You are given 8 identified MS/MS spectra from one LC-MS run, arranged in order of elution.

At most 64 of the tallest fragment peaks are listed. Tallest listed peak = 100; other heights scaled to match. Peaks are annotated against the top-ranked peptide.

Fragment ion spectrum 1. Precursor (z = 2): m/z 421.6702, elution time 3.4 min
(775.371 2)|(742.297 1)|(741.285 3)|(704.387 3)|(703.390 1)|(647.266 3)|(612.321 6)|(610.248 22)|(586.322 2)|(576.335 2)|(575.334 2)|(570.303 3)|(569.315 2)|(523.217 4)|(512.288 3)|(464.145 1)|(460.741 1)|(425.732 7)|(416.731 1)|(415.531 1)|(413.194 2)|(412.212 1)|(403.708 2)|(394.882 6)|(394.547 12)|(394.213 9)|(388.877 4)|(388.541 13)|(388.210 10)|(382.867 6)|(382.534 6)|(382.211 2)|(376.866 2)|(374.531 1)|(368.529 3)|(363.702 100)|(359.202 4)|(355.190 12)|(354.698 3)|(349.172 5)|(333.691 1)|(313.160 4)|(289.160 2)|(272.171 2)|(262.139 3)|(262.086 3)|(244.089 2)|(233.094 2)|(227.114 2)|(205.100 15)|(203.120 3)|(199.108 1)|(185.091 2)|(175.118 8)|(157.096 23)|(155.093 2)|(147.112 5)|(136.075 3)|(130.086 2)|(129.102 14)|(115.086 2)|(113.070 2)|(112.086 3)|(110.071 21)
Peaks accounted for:
  147.112 y1 +K
  262.139 y2 +D
  349.172 y3 +S
  523.217 y4 +C[+71.0371]
  610.248 y5 +S
  741.285 y6 +M
  233.094 b2 +TM
  129.102 y1-H2O
  130.086 y1-NH3
  205.100 a2
Peptide call: TMSC[+71.0371]SDK (90%)

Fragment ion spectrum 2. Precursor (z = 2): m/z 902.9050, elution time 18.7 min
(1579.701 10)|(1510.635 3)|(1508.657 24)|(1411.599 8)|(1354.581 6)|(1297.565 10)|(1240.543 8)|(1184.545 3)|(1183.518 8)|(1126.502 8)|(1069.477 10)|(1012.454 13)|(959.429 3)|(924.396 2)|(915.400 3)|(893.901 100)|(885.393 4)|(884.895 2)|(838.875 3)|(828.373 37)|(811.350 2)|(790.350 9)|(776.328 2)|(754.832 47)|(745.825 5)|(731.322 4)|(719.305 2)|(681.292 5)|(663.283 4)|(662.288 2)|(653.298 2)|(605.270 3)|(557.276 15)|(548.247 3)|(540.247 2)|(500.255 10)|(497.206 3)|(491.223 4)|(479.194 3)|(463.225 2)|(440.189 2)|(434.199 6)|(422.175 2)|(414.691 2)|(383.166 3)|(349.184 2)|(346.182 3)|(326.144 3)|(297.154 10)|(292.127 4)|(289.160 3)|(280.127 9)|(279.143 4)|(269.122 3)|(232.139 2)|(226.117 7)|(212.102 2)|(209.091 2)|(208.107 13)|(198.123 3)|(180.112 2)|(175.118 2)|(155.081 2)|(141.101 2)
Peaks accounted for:
  175.118 y1 +R
  232.139 y2 +G
  289.160 y3 +G
  346.182 y4 +G
  500.255 y6 +PG
  557.276 y7 +G
  731.322 y8 +C[+71.0371]
  828.373 y9 +P
  915.400 y10 +S
  1012.454 y11 +P
  1069.477 y12 +G
  1126.502 y13 +G
  1183.518 y14 +G
  1240.543 y15 +G
  1297.565 y16 +G
  1354.581 y17 +G
  1411.599 y18 +G
  1508.657 y19 +P
  754.832 y19++
  1579.701 y20 +A
  790.350 y20++
  838.875 y21++ +P
  226.117 b2 +QP
  297.154 b3 +A
  540.247 y7-NH3
  811.350 y9-NH3
  745.825 y19-H2O++
  208.107 b2-H2O
  209.091 b2-NH3
  279.143 b3-H2O
  280.127 b3-NH3
  434.199 b5-NH3
  491.223 b6-NH3
  548.247 b7-NH3
  605.270 b8-NH3
  662.288 b9-NH3
  719.305 b10-NH3
  776.328 b11-NH3
  959.429 b13-H2O
  198.123 a2
  893.901 precursor-H2O++
  155.081 int(PG)
  212.102 int(PGG)
  269.122 int(PGGG)
  326.144 int(PGGGG)
  383.166 int(PGGGGG)
Peptide call: QPAPGGGGGGGPSPC[+71.0371]GPGGGGR (90%)
Protein's organism: Homo sapiens

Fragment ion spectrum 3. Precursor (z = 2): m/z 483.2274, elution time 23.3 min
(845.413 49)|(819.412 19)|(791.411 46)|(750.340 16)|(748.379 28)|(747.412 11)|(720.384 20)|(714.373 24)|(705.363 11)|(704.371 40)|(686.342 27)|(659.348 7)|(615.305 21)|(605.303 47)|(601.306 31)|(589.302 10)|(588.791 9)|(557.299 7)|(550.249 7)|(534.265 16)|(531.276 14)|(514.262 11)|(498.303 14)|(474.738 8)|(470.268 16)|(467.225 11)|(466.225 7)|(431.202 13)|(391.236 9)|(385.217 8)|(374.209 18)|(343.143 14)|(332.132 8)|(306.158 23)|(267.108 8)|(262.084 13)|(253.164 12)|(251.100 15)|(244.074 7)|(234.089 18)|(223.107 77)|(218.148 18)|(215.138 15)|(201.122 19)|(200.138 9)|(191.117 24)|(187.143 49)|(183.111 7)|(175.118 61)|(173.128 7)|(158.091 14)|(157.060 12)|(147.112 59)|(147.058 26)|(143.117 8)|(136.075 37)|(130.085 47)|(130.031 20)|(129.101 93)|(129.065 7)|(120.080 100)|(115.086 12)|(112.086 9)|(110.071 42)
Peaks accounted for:
  175.118 y1 +R
  306.158 y2 +M
  534.265 y4 +VE
  605.303 y5 +A
  704.371 y6 +V
  791.411 y7 +S
  262.084 b2 +C[+71.0371]S
  158.091 y1-NH3
  244.074 b2-H2O
  343.143 b3-H2O
  147.058 a1
  234.089 a2
  112.086 immonium R-NH3
Peptide call: C[+71.0371]SVAVEMR (90%)
Protein's organism: Homo sapiens

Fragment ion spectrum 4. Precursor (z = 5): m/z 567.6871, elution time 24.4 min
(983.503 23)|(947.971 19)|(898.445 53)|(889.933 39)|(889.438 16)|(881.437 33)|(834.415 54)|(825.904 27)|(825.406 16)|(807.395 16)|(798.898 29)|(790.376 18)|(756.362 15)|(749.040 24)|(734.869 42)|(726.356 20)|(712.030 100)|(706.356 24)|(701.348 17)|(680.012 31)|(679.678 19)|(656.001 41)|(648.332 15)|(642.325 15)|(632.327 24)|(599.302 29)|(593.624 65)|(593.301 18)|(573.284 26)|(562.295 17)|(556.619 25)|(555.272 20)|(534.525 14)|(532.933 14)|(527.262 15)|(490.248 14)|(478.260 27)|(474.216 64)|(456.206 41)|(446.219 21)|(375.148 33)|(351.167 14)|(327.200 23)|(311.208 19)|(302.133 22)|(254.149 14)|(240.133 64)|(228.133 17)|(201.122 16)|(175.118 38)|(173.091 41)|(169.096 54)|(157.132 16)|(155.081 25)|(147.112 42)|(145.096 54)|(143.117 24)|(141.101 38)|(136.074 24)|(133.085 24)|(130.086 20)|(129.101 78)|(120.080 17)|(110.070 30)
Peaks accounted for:
  175.118 y1 +R
  478.260 y7++
  642.325 y10++ +VND
  706.356 y11++ +Q
  734.869 y12++ +G
  490.248 y12+++
  798.898 y13++ +Q
  532.933 y13+++
  834.415 y14++ +A
  556.619 y14+++
  898.445 y15++ +Q
  599.302 y15+++
  947.971 y16++ +V
  632.327 y16+++
  983.503 y17++ +A
  656.001 y17+++
  679.678 y18+++ +A
  712.030 y19+++ +P
  173.091 b2 +TA
  375.148 b4 +SD
  474.216 b5 +V
  573.284 b6 +V
  701.348 b7 +Q
  527.262 y8-NH3++
  726.356 y12-NH3++
  790.376 y13-NH3++
  825.406 y14-H2O++
  825.904 y14-NH3++
  889.438 y15-H2O++
  889.933 y15-NH3++
  155.081 b2-H2O
  456.206 b5-H2O
  555.272 b6-H2O
  145.096 a2
  446.219 a5
  141.101 int(PA-CO)
  169.096 int(PA)
  228.133 int(VQ)
  240.133 int(PAA)
  302.133 int(SDV)
  327.200 int(VVQ)
  680.012 y18+++ isotope
Peptide call: TASDVVQPAAVQAQGQVNDENRRPQR (99%)
Molecular formula: C115H192N42O42
Bonds covered: 16 of 25
Protein's organism: Homo sapiens

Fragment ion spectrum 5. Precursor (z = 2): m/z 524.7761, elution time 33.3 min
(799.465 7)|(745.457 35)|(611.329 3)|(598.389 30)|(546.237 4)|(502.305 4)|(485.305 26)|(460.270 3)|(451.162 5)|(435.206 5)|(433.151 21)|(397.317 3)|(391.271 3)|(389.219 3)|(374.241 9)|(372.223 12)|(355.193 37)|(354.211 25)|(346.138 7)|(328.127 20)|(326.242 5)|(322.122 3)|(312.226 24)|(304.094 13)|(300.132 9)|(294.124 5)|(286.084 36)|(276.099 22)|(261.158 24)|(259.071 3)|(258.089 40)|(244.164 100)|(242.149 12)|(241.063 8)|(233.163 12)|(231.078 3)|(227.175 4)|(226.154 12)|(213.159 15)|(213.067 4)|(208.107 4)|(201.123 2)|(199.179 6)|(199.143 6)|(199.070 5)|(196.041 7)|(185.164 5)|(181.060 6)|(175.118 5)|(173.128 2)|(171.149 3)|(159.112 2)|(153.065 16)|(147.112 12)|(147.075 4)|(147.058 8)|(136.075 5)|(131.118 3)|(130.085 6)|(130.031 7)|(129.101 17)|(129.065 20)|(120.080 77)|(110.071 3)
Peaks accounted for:
  147.112 y1 +K
  244.164 y2 +P
  372.223 y3 +Q
  485.305 y4 +I
  598.389 y5 +L
  745.457 y6 +F
  304.094 b2 +EC[+71.0371]
  451.162 b3 +F
  129.101 y1-H2O
  130.085 y1-NH3
  226.154 y2-H2O
  354.211 y3-H2O
  355.193 y3-NH3
  286.084 b2-H2O
  433.151 b3-H2O
  546.237 b4-H2O
  276.099 a2
  199.179 int(LI-CO)
  227.175 int(LI)
  233.163 int(FL-CO)
  242.149 int(IQ)
  261.158 int(FL)
  294.124 int(C[+71.0371]F-CO)
  322.122 int(C[+71.0371]F)
  374.241 int(FLI)
  435.206 int(C[+71.0371]FL)
  120.080 immonium F
Peptide call: EC[+71.0371]FLIQPK (90%)
Protein's organism: Homo sapiens

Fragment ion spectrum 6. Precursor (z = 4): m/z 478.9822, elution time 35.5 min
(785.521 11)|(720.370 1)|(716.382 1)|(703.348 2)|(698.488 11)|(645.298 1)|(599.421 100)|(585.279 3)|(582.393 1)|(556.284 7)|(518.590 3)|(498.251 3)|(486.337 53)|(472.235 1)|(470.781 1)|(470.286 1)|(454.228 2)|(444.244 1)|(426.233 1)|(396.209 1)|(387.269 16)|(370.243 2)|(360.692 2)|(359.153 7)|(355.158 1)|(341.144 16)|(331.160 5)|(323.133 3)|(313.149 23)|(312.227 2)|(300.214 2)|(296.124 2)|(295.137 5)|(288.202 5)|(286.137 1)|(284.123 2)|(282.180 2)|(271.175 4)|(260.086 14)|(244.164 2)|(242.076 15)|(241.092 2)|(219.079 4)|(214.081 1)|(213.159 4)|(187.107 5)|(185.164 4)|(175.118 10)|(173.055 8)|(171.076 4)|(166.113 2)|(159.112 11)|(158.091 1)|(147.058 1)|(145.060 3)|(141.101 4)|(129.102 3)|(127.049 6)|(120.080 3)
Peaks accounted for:
  175.118 y1 +R
  166.113 y2++ +R
  720.370 y5 +PYE
  360.692 y5++
  396.209 y6++ +A
  498.251 y8++ +GF
  585.279 y9++ +C[+71.0371]
  518.590 y12+++ +REV
  556.284 y13+++ +I
  645.298 b5
  158.091 y1-NH3
  703.348 y5-NH3
  219.079 a2
  120.080 immonium F
Peptide call: DMIREVC[+71.0371]GFAPYERR (90%)
Protein's organism: Homo sapiens
Probable co-eluting peptide: GDSVIVVLR, charge 2, m/z 479.29; its peaks: b2 173.055, b3 260.086, y2 288.202, b4 359.153, y3 387.269, b5 472.235, y4 486.337, y5 599.421, y6 698.488, y7 785.521

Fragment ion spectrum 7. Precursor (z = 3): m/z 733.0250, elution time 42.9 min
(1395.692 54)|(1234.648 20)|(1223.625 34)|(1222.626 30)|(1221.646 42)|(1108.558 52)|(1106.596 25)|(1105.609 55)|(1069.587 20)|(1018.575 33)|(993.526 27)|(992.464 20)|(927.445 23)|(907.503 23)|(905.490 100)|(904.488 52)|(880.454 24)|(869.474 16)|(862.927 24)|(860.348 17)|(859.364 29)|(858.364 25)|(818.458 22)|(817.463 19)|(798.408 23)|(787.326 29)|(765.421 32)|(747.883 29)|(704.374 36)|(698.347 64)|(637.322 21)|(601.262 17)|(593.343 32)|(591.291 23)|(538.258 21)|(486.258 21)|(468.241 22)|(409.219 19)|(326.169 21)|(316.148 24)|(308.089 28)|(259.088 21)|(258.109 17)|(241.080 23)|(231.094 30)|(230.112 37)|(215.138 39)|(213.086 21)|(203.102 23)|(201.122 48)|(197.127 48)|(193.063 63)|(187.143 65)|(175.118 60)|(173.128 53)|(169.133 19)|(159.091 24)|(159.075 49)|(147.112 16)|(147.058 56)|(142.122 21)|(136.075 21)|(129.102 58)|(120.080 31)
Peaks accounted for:
  175.118 y1 +R
  409.219 y3 +AY
  538.258 y4 +E
  637.322 y5 +V
  765.421 y6 +K
  880.454 y7 +D
  993.526 y8 +L
  1108.558 y9 +D
  1221.646 y10 +L
  1395.692 y11 +C[+71.0371]
  698.347 y11++
  747.883 y12++ +V
  798.408 y13++ +T
  862.927 y14++ +E
  927.445 y15++ +E
  215.138 b2 +LT
  197.127 b2-H2O
  326.169 b3-H2O
  187.143 a2
  136.075 immonium Y
Peptide call: LTEEETVC[+71.0371]LDLDKVEAYR (90%)
Protein's organism: Homo sapiens

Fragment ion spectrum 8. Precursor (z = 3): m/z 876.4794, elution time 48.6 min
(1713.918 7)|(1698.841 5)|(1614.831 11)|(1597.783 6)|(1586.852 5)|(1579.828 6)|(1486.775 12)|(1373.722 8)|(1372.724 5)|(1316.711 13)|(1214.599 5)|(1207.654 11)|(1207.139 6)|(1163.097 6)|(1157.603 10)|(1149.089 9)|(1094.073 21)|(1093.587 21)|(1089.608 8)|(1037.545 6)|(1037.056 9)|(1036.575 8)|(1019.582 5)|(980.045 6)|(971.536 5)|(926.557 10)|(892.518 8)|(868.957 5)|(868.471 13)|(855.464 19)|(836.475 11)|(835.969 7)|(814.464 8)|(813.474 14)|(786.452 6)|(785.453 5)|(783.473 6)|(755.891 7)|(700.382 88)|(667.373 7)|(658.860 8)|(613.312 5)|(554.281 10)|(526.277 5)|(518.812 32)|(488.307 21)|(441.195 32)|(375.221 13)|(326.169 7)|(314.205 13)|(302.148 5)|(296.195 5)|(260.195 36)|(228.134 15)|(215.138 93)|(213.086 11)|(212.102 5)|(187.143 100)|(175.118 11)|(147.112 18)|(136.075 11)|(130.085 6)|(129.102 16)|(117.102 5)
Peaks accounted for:
  147.112 y1 +K
  260.195 y2 +L
  375.221 y3 +D
  488.307 y4 +I
  700.382 y6 +PD
  813.474 y7 +I
  926.557 y8 +L
  1089.608 y9 +Y
  658.860 y11++ +NI
  785.453 y13++ +RP
  835.969 y14++ +T
  892.518 y15++ +L
  1036.575 y17++ +NC[+71.0371]
  1093.587 y18++ +N
  1157.603 y19++ +Q
  1207.139 y20++ +V
  215.138 b2 +TL
  314.205 b3 +V
  129.102 y1-H2O
  130.085 y1-NH3
  1149.089 y19-NH3++
  296.195 b3-H2O
  187.143 a2
  212.102 int(PN)
  213.086 int(PD)
  228.134 int(VQ)
  326.169 int(IPD)
  441.195 int(PDID)
  554.281 int(PDIDL)
  136.075 immonium Y
  836.475 y14++ isotope
Peptide call: TLVQNNC[+71.0371]LTRPNIYLIPDIDLK (90%)
Protein's organism: Homo sapiens

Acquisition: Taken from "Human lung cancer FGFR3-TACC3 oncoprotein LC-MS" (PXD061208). The sample under study is from Homo sapiens. Recorded for this sample: strain: A549; material: cell lysate immunoprecipitate; extract: anti-FLAG immunoprecipitation. The proteins underwent trypsin digestion. How were the spectra acquired? On Orbitrap Exploris 480, using HCD.